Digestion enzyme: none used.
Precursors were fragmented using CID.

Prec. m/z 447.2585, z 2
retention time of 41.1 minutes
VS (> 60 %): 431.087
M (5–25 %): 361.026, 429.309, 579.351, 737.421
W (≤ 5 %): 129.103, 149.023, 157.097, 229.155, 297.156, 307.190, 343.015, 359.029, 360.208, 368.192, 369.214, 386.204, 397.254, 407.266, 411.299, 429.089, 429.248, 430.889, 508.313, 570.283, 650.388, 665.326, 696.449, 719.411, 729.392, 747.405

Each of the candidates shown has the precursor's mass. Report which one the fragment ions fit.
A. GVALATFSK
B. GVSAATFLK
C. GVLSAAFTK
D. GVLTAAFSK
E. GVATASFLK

B, peptide GVSAATFLK. The number of matched b and y ions is 4 for A, 9 for B, 4 for C, 4 for D and 5 for E.

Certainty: 0.99
Labelled peaks:
* 129.103 = a2
* 157.097 = b2
* 297.156 = b4-H2O
* 360.208 = y7-H2O 2+
* 368.192 = b5-H2O
* 369.214 = y7 2+
* 386.204 = b5
* 407.266 = y3
* 508.313 = y4
* 579.351 = y5
* 650.388 = y6
* 719.411 = y7-H2O
* 729.392 = b8-H2O
* 737.421 = y7
* 747.405 = b8